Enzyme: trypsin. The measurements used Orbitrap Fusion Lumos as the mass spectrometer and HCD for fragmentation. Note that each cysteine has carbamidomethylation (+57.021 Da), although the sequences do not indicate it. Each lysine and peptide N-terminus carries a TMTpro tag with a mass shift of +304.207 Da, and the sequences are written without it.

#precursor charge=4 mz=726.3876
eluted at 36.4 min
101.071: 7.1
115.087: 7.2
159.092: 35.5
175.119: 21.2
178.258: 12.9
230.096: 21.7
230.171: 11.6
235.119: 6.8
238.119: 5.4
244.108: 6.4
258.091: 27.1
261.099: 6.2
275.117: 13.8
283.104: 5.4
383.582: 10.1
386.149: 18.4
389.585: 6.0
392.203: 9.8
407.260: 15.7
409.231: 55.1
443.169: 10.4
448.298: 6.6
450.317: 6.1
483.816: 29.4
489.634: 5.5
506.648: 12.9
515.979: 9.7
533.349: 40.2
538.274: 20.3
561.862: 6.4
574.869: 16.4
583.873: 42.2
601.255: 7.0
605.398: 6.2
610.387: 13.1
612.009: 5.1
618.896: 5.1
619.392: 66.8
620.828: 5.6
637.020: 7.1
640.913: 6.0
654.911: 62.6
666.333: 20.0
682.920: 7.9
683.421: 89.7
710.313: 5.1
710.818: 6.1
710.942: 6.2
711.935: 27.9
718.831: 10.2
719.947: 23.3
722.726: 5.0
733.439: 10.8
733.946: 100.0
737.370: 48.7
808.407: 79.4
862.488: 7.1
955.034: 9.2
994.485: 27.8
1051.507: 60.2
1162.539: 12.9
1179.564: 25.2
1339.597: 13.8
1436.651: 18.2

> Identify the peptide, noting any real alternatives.
GKTAVTAAGTPCQGWAAQEPHR, confident, 99%

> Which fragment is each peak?
Imm-Q 101.071
Imm-W 159.092
y1 175.119
int. PC-CO 230.096
int. PH 235.119
int. GW 244.108
int. PC 258.091
int. PCQ 386.149
y3-NH3 392.203
y3 409.231
int. PCQG 443.169
b3^2 448.298
b4^2 483.816
b5^2 533.349
y4 538.274
b6-H2O^2 574.869
b6^2 583.873
int. KTA 605.398
b7-H2O^2 610.387
b7^2 619.392
b8^2 654.911
y5 666.333
b9^2 683.421
y12-NH3^2 710.313
y12-NH3^2 M+1 710.818
y12^2 718.831
b10^2 733.946
y6 737.370
y7 808.407
b12^2 862.488
b14^2 955.034
y8 994.485
y9 1051.507
y10-NH3 1162.539
y10 1179.564
y11 1339.597
y12 1436.651

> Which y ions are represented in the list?
y1, y3, y4, y5, y6, y7, y8, y9, y10, y11 and y12.

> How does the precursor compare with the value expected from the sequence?
+1.7 ppm, based on a calculated m/z of 726.3864.

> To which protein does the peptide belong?
Plasminogen (Plg, P20918), residues 491 to 512.